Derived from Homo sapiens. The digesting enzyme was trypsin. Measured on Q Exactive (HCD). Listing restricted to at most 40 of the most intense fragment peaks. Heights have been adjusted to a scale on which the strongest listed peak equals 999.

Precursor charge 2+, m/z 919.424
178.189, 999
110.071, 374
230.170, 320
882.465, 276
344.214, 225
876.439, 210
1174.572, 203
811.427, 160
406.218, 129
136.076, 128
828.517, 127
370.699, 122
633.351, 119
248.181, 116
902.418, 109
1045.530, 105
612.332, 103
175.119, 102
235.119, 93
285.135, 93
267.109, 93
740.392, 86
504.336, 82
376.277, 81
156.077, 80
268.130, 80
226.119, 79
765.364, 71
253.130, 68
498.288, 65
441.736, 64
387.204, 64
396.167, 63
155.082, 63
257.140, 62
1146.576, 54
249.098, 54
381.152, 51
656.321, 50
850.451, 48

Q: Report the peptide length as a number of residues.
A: A total of 14 residues.

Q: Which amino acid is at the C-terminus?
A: Methionine, symbol M.

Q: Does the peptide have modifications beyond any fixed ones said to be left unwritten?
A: Yes, specifically a TMT 6/10/11-plex tag on the N-terminus.

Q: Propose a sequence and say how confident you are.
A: [+229.1629]-NPGNQAAYEHFETM, 0.99

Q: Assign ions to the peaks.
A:
imm. H 110.071
tag ion 230.170
b(7) 882.465
b(1) 344.214
b(9) 1174.572
b(6) 811.427
imm. Y 136.076
b(8) 1045.530
b(4) 612.332
b(5) 740.392
b(3) 498.288
a(9) 1146.576
b(10)²⁺ 656.321